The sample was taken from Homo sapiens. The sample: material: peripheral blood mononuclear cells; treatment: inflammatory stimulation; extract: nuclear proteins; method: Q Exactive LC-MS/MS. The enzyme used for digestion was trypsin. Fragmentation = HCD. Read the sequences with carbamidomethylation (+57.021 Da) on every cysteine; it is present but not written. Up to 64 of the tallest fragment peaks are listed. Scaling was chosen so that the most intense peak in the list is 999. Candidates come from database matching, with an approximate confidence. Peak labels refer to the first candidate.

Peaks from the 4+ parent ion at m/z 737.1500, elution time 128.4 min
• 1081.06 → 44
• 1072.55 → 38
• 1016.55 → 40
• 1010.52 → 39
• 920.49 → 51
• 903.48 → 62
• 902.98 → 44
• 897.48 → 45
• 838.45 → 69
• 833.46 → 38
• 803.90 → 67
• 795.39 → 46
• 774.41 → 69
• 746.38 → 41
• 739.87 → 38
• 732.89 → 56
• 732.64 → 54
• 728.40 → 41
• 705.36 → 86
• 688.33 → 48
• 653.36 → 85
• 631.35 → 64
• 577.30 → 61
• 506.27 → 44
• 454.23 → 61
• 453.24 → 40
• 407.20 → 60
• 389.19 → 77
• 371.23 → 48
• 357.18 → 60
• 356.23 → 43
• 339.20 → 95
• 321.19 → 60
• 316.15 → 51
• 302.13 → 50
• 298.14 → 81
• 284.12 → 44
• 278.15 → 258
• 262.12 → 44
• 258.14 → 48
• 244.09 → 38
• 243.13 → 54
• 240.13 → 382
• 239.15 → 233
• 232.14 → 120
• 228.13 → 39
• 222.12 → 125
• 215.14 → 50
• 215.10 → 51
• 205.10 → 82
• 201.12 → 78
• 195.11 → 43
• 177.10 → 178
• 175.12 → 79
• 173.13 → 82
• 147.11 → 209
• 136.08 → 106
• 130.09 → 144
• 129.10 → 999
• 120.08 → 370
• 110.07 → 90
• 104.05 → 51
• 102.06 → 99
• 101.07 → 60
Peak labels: 147.11 is y1 +K, 278.15 is y2 +M, 407.20 is y3 +E, 506.27 is y4 +V, 577.30 is y5 +A, 705.36 is y6 +Q, 833.46 is y7 +K, 920.49 is y8 +S, 774.41 is y13²⁺, 838.45 is y14²⁺ +K, 902.98 is y15²⁺ +E, 1016.55 is y17²⁺ +NL, 1081.06 is y18²⁺ +E, 356.23 is b3 +QKV, 129.10 is y1-H2O, 130.09 is y1-NH3, 389.19 is y3-H2O, 688.33 is y6-NH3, 1072.55 is y18-NH3²⁺, 239.15 is b2-H2O, 240.13 is b2-NH3, 120.08 is b2-H2O²⁺, 339.20 is b3-NH3, 453.24 is b4-H2O, 454.23 is b4-NH3, 1010.52 is b9-NH3, 101.07 is a1, 732.64 is parent-NH3⁴⁺, 173.13 is SL-CO internal, 201.12 is SL internal, 215.10 is VD internal, 215.14 is LE-CO internal, 228.13 is NL internal, 243.13 is LE internal, 244.09 is EN internal, 258.14 is EK internal, 284.12 is VDS-H2O internal, 298.14 is DSL-H2O internal, 302.13 is VDS internal, 316.15 is DSL internal, 357.18 is LEN internal, 371.23 is LEK internal, 102.06 is immonium E, 104.05 is immonium M, 732.89 is parent-NH3⁴⁺ iso1, 903.48 is y15²⁺ iso1
ID: QKVDSLLENLEKIEKEQSKQAVEMK selected as M+1
Assignment confidence: 90%
Competing matches: -
Modifications: none; Formula: C126H218N34O44S; Explained intensity: 78%; Protein's organism: Homo sapiens; Order not fixed by the main ion series: Q1-V3, D4-L7, N9-L10, I13-Q17